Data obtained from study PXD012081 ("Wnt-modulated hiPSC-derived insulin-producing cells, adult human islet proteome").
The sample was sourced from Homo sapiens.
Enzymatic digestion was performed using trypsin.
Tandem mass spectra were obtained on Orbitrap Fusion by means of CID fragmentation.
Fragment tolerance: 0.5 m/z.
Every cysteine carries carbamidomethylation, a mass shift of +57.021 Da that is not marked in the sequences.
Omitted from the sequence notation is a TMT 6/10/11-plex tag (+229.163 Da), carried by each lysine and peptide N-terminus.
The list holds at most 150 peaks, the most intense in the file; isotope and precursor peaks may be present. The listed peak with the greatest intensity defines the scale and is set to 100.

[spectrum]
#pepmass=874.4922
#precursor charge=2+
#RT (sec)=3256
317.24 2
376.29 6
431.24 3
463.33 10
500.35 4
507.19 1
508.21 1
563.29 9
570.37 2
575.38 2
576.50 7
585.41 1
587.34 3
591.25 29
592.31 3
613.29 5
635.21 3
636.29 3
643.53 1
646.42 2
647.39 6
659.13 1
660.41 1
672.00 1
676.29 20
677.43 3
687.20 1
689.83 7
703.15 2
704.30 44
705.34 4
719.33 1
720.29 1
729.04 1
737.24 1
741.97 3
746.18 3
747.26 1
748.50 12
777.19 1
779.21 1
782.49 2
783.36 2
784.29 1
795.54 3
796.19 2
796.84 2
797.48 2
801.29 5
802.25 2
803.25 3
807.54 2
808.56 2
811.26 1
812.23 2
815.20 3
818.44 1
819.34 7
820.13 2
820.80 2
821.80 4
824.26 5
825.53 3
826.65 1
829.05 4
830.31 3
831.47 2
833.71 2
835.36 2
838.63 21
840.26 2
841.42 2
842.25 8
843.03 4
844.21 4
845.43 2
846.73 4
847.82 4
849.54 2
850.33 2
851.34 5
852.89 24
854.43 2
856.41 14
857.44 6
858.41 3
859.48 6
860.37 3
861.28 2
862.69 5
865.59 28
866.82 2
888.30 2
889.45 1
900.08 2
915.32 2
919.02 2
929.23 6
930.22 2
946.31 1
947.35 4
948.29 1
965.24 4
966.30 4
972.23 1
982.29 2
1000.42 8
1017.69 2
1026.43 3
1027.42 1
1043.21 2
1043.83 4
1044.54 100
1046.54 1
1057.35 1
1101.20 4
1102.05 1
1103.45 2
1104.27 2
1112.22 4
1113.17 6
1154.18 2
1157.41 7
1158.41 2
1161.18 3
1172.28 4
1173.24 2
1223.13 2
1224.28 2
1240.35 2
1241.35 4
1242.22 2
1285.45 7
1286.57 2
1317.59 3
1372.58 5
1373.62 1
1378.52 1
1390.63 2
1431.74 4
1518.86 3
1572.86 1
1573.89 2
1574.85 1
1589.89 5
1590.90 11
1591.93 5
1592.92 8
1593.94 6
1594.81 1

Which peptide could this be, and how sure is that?
SNCIPQATALSK
Certainty: 99%

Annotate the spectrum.
y1 (376.29), b2 (431.24), y2 (463.33), a3 (563.29), y3 (576.50), b3 (591.25), b3 isotope (592.31), y4 (647.39), a4 (676.29), b4 (704.30), b4 isotope (705.34), y5 (748.50), b5 (801.29), b5 isotope (802.25), y6 (819.34), precursor-H2O 2+ (865.59), b7 (1000.42), y8 (1044.54), y10 (1317.59), b11 (1372.58), b11 isotope (1373.62), y11 (1431.74)

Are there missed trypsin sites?
No, none.

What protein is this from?
Zinc finger protein Rlf (RLF, Q13129), residues 225 to 236.

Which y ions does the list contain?
y1, y2, y3, y4, y5, y6, y8, y10 and y11.

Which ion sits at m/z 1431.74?
The peak at m/z 1431.74 is assigned to y11, which represents the last 11 residues (NCIPQATALSK), charge 1+.